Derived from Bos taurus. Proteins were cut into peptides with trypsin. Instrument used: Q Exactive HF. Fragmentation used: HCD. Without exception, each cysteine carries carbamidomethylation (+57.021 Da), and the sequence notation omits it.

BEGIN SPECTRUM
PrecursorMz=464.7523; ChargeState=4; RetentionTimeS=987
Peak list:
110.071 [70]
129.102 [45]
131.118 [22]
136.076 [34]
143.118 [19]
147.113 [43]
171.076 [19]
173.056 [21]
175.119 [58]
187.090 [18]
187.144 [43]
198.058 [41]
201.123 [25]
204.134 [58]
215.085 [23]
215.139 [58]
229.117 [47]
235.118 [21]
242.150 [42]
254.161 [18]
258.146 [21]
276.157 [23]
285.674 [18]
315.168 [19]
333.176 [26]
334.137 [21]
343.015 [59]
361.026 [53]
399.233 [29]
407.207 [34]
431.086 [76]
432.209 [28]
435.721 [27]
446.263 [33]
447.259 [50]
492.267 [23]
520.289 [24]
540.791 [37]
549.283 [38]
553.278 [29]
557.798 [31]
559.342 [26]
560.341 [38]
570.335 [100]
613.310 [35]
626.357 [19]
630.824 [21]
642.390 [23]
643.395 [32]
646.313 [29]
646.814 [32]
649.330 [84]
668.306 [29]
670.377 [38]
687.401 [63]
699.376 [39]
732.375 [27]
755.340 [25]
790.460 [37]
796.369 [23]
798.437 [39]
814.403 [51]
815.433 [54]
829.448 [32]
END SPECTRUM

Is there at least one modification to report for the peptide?
No, nothing to report.

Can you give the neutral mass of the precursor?
That works out to 1854.980 Da: (m/z − 1.00728) × 4.

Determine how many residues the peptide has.
18 amino acid residues.

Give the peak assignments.
| m/z | ion |
|---|---|
| 147.113 | y_1+ |
| 447.259 | y_5+ |
| 560.341 | y_6+ |
| 254.161 | b_2+ |
| 407.207 | b_7++ |
| 435.721 | b_8++ |
| 492.267 | b_9++ |
| 549.283 | b_10++ |
| 613.310 | b_11++ |
| 129.102 | y_1-H2O+ |
| 201.123 | y_2-NH3+ |
| 110.071 | imm H |

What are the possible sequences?
1) RPHGDIHGINQALGATAK	secure

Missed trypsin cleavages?
None.

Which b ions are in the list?
b2, b7, b8, b9, b10 and b11.

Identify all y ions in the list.
y1, y5 and y6.

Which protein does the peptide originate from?
Diacylglycerol kinase alpha (DGKA, A0JN54), residues 616 to 633.